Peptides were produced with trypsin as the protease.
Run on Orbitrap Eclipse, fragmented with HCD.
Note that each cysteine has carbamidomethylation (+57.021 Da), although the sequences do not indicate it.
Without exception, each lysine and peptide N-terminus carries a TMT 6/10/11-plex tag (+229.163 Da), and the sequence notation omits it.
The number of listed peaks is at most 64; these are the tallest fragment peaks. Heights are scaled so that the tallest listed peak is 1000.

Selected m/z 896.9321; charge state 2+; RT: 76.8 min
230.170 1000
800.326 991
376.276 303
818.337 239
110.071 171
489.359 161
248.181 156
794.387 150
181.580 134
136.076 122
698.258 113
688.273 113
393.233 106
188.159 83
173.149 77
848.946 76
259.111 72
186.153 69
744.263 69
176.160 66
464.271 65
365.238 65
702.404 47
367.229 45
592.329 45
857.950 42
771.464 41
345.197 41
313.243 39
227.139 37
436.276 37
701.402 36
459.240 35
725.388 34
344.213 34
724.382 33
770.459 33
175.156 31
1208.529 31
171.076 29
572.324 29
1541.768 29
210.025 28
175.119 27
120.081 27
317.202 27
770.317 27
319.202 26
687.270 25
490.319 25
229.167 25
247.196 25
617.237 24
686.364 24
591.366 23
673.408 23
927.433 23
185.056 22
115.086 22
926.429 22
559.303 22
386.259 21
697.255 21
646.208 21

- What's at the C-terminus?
  K (lysine).

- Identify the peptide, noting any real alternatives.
  YAQSDMPS[Phospho]DIK
How sure: confident, 99%

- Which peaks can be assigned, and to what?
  [(230.170, "intact tag"), (376.276, "y1"), (489.359, "y2"), (794.387, "b5"), (136.076, "imm Y"), (393.233, "b1"), (464.271, "b2"), (365.238, "a1"), (592.329, "b3"), (436.276, "a2"), (770.459, "y5-H3PO4"), (673.408, "y4-H3PO4")]

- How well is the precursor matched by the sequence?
  Error in ppm: -1.3 (calculated m/z 896.9333).

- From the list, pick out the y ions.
  y1 and y2.

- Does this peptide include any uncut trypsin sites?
  None.